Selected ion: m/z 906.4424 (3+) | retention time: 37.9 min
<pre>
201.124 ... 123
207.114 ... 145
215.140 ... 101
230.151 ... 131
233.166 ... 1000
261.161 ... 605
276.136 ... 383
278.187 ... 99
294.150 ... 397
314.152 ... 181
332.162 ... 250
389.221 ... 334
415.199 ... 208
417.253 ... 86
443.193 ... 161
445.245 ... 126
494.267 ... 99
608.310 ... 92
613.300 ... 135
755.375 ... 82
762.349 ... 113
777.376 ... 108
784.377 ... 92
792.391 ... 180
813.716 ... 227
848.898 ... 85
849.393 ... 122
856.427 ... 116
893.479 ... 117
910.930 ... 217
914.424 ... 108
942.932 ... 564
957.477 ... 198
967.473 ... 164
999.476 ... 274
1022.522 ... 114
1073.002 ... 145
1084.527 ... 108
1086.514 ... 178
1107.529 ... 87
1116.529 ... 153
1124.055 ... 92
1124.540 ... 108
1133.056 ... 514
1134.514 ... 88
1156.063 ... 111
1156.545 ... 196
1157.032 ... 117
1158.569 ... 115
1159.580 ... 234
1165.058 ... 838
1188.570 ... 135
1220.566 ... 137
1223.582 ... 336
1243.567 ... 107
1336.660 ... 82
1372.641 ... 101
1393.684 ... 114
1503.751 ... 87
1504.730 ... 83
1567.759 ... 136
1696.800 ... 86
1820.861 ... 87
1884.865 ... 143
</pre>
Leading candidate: LFQPSFLGMESSGIHETTFNSIM(ox)K
Estimated confidence: 0.99
PTMs: oxidation on M23
Molecular formula: C121H185N29O38S2
Monoisotopic mass: 2716.2877 Da
Error: +6.5 ppm
Intensity explained: 80%
Neutral mass: 2716.305 Da
Residues the ladder does not order: L1-F2, S21-I22, M23-K24
Fragment assignments:
<pre>
201.124 ... 123 int SI
207.114 ... 145 none
215.140 ... 101 none
230.151 ... 131 y2-64
233.166 ... 1000 a2
261.161 ... 605 b2
276.136 ... 383 int FQ
278.187 ... 99 none
294.150 ... 397 y2
314.152 ... 181 int PSF-18
332.162 ... 250 int PSF
389.221 ... 334 b3
415.199 ... 208 none
417.253 ... 86 none
443.193 ... 161 none
445.245 ... 126 int PSFL
494.267 ... 99 y4
608.310 ... 92 y5
613.300 ... 135 none
755.375 ... 82 y6
762.349 ... 113 none
777.376 ... 108 none
784.377 ... 92 y14^2+
792.391 ... 180 none
813.716 ... 227 none
848.898 ... 85 y15^2+
849.393 ... 122 y15^2+ M+1
856.427 ... 116 y7
893.479 ... 117 y8-64
910.930 ... 217 y17-64^2+
914.424 ... 108 y16^2+
942.932 ... 564 y17^2+
957.477 ... 198 y8
967.473 ... 164 y18-64^2+
999.476 ... 274 y18^2+
1022.522 ... 114 y9-64
1073.002 ... 145 y19^2+
1084.527 ... 108 y20-64^2+
1086.514 ... 178 y9
1107.529 ... 87 y20-18^2+
1116.529 ... 153 y20^2+
1124.055 ... 92 none
1124.540 ... 108 none
1133.056 ... 514 y21-64^2+
1134.514 ... 88 none
1156.063 ... 111 y21-18^2+
1156.545 ... 196 y21-17^2+
1157.032 ... 117 none
1158.569 ... 115 none
1159.580 ... 234 y10-64
1165.058 ... 838 y21^2+
1188.570 ... 135 none
1220.566 ... 137 b11-17
1223.582 ... 336 y10
1243.567 ... 107 none
1336.660 ... 82 y11
1372.641 ... 101 none
1393.684 ... 114 y12
1503.751 ... 87 y14-64
1504.730 ... 83 none
1567.759 ... 136 y14
1696.800 ... 86 y15
1820.861 ... 87 y17-64
1884.865 ... 143 y17
</pre>

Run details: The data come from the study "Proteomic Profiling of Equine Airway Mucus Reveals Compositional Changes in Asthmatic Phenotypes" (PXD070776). Taxon: Equus caballus. Recorded for this sample: material: airway mucus from bronchoalveolar lavage fluid; extract: Alcian Blue precipitated mucus pellet, FASP tryptic digest. Proteins were digested with trypsin. Fragmentation was carried out by HCD, with Q Exactive HF as the instrument.